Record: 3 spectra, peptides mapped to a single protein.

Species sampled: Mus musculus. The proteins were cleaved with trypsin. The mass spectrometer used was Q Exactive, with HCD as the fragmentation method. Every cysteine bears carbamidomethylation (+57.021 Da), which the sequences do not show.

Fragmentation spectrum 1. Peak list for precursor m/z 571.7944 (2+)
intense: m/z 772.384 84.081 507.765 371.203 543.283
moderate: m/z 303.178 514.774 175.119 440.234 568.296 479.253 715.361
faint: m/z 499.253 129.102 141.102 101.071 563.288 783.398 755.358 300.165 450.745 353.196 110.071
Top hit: GAK(gg)GFQHQR (firm)
Fragment ions:
a2: 101.071
imm. H: 110.071
y1: 175.119
int K(gg)G: 300.165
y2: 303.178
b3-H2O: 353.196
b3: 371.203
y3: 440.234
y7-NH3 2+: 499.253
y7 2+: 507.765
y8 2+: 543.283
parent-NH3 2+: 563.288
y4: 568.296
y5: 715.361
y6-NH3: 755.358
y6: 772.384

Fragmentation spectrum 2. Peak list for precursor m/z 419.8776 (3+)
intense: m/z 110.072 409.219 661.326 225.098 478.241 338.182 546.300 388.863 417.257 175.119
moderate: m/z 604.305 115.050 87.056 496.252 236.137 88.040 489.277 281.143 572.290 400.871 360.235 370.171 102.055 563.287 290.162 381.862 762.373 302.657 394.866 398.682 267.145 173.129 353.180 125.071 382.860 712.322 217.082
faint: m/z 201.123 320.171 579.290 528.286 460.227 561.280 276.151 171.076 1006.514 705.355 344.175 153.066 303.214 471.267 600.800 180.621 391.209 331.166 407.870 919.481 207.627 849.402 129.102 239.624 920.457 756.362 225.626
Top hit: HSLASTDEK(gg)R (firm)
Fragment ions:
imm. D: 88.040
imm. E: 102.055
imm. H: 110.072
int SL-CO: 173.129
y1: 175.119
int SL: 201.123
int TD: 217.082
b2: 225.098
b5-H2O 2+: 239.624
b3-H2O: 320.171
y4 2+: 331.166
b3: 338.182
b4-H2O: 391.209
b4: 409.219
y2: 417.257
b5-H2O: 478.241
b5: 496.252
y3-H2O: 528.286
y3: 546.300
b6-H2O: 579.290
y4: 661.326
b7: 712.322
y5: 762.373
y6: 849.402

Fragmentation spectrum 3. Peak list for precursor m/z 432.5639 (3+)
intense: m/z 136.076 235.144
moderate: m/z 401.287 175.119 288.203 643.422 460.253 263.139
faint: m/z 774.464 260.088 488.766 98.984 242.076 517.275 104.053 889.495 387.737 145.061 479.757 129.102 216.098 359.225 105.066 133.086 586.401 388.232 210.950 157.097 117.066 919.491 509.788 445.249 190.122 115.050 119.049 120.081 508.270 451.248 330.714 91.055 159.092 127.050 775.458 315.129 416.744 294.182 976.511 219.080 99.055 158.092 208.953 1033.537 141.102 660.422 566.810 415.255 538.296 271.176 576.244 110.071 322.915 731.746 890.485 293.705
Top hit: YVGSDMK(gg)LLR (firm)
Fragment ions:
imm. M: 104.053
int GS-CO: 117.066
int GS-H2O: 127.050
int VG-CO: 129.102
imm. Y: 136.076
int GS: 145.061
int VG: 157.097
y1-NH3: 158.092
y1: 175.119
a2: 235.144
int GSD-H2O: 242.076
int GSD: 260.088
b2: 263.139
y2-NH3: 271.176
y2: 288.203
y5 2+: 387.737
y3: 401.287
y6 2+: 445.249
y7-H2O 2+: 479.757
y7 2+: 488.766
y8-H2O 2+: 508.270
y8 2+: 517.275
y9 2+: 566.810
int SDMK(gg): 576.244
y4: 643.422
y5: 774.464
y6: 889.495
y8: 1033.537

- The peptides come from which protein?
  Prolow-density lipoprotein receptor-related protein 1 (Lrp1, Q91ZX7).